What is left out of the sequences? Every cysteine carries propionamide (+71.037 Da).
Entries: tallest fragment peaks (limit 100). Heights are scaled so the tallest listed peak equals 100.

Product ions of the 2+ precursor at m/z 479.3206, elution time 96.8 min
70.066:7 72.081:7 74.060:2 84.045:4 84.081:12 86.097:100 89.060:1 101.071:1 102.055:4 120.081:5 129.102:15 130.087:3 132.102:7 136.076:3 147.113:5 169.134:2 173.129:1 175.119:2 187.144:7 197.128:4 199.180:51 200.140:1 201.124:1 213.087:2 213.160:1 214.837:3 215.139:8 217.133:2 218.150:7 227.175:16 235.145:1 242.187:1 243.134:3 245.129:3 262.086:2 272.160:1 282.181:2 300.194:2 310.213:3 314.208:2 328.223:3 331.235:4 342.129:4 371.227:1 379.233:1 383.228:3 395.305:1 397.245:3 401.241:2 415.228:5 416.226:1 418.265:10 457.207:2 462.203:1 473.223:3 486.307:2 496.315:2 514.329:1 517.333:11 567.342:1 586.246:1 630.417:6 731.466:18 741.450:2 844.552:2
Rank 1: LLTLVSLAK
Probability correct: 0.99
Other candidates: -
Modified residues: none | Theoretical neutral mass: 956.6270 Da | Precursor error: -0.4 ppm | Precursor neutral mass: 956.627 Da | Stretches of unproven order: none
Fragment matches:
- imm V, 72.081
- imm T, 74.060
- imm K-NH3, 84.081
- imm L/I, 86.097
- y1-H2O+, 129.102
- y1-NH3+, 130.087
- y1+, 147.113
- int LT-CO, 187.144
- int LT-H2O, 197.128
- a2+, 199.180
- y2-H2O+, 200.140
- y2-NH3+, 201.124
- int LV, 213.160
- int LT, 215.139
- y2+, 218.150
- b2+, 227.175
- int SLA, 272.160
- int LVS-H2O, 282.181
- int LVS, 300.194
- b3-H2O+, 310.213
- y3-NH3+, 314.208
- b3+, 328.223
- y3+, 331.235
- int VSLA, 371.227
- y4-NH3+, 401.241
- y4+, 418.265
- y5+, 517.333
- y6+, 630.417
- y7+, 731.466
- y8+, 844.552

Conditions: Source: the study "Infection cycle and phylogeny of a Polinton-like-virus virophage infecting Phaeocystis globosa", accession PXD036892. Sample conditions: method: Q Exactive HF. The digestion used trypsin. Fragmentation technique: HCD.